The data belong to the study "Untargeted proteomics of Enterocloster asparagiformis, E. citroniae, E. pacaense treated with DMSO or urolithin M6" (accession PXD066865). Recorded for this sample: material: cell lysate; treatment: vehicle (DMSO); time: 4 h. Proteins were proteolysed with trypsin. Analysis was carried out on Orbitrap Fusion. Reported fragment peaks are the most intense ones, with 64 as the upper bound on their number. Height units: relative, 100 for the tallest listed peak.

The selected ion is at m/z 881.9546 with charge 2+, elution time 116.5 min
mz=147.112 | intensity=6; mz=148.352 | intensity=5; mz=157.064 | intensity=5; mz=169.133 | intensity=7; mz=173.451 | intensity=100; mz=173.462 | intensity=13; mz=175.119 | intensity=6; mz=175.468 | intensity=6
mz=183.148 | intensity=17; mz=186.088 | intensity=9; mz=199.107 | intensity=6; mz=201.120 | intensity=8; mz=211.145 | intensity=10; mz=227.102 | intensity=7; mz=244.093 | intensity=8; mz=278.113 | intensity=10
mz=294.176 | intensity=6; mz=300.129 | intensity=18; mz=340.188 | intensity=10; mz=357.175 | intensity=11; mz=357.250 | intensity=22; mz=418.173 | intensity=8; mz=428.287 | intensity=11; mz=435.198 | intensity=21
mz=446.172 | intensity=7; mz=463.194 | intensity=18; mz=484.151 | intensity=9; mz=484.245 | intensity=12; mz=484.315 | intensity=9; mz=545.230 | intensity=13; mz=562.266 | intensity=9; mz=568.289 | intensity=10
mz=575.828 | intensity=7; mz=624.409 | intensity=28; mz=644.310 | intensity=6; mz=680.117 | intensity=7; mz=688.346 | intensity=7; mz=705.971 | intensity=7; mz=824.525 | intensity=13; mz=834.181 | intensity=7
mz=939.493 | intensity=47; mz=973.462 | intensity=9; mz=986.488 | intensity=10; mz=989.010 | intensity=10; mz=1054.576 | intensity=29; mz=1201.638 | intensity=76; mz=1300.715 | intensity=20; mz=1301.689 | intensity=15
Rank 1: ANNYVFN[Deamidated]DSLPVAPLK
Confidence: 95%
Modified residues: deamidation on N7
Molecular formula: C81H123N19O25
Monoisotopic mass: 1761.8938 Da
Precursor error: +0.5 ppm
Explained intensity: 42%
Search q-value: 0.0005
Precursor neutral mass: 1761.895 Da
Order not shown by the fragments: A1-N2, N7-D8, S9-L10, P11-V12, P14-L15
Assigned peaks: 147.11 -> y1 +K, 357.25 -> y3 +PL, 428.29 -> y4 +A, 624.41 -> y6 +PV, 824.53 -> y8 +SL, 1054.58 -> y10 +N[Deamidated]D, 1201.64 -> y11 +F, 1300.72 -> y12 +V, 186.09 -> b2 +AN, 300.13 -> b3 +N, 463.19 -> b4 +Y, 562.27 -> b5 +V, 446.17 -> b4-NH3, 545.23 -> b5-NH3, 435.20 -> a4